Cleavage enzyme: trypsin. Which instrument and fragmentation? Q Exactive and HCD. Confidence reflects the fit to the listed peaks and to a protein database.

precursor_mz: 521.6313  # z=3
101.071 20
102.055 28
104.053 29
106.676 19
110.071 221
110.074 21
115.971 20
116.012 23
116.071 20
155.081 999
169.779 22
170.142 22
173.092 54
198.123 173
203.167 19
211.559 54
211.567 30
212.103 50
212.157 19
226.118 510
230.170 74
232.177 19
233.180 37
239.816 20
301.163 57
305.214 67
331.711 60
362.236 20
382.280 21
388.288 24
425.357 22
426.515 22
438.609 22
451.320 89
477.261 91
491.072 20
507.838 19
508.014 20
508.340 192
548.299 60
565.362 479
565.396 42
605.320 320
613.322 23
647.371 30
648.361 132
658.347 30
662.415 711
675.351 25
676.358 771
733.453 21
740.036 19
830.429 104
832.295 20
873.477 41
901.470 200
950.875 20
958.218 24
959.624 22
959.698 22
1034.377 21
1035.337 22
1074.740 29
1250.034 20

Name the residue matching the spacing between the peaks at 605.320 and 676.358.
The observed gap, 71.038, agrees with the residue mass of alanine (A), 71.037.

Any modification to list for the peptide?
Yes; a TMTpro tag on the N-terminus and a TMTpro tag on K12.

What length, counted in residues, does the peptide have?
Peptide length = 12 residues.

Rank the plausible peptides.
[TMTpro]-GDAGAPGAPGGK[TMTpro] - confident

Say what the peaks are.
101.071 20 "n/a"
102.055 28 "n/a"
104.053 29 "n/a"
106.676 19 "n/a"
110.071 221 "n/a"
110.074 21 "n/a"
115.971 20 "n/a"
116.012 23 "n/a"
116.071 20 "n/a"
155.081 999 "PG internal"
169.779 22 "n/a"
170.142 22 "n/a"
173.092 54 "n/a"
198.123 173 "n/a"
203.167 19 "n/a"
211.559 54 "n/a"
211.567 30 "n/a"
212.103 50 "PGG internal"
212.157 19 "n/a"
226.118 510 "GAP internal"
230.170 74 "n/a"
232.177 19 "n/a"
233.180 37 "n/a"
239.816 20 "n/a"
301.163 57 "n/a"
305.214 67 "whole tag"
331.711 60 "y4(2+)"
362.236 20 "b1"
382.280 21 "n/a"
388.288 24 "n/a"
425.357 22 "n/a"
426.515 22 "n/a"
438.609 22 "n/a"
451.320 89 "y1"
477.261 91 "b2"
491.072 20 "n/a"
507.838 19 "n/a"
508.014 20 "n/a"
508.340 192 "y2"
548.299 60 "b3"
565.362 479 "y3"
565.396 42 "n/a"
605.320 320 "b4"
613.322 23 "n/a"
647.371 30 "n/a"
648.361 132 "a5"
658.347 30 "b5-H2O"
662.415 711 "y4"
675.351 25 "n/a"
676.358 771 "b5"
733.453 21 "y5"
740.036 19 "n/a"
830.429 104 "b7"
832.295 20 "n/a"
873.477 41 "a8"
901.470 200 "b8"
950.875 20 "n/a"
958.218 24 "n/a"
959.624 22 "n/a"
959.698 22 "n/a"
1034.377 21 "n/a"
1035.337 22 "n/a"
1074.740 29 "n/a"
1250.034 20 "n/a"

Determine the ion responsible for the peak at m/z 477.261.
That's b2 at m/z 477.261, in other words the first 2 residues (GD), charge 1+.

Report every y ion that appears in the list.
y1, y2, y3, y4 and y5.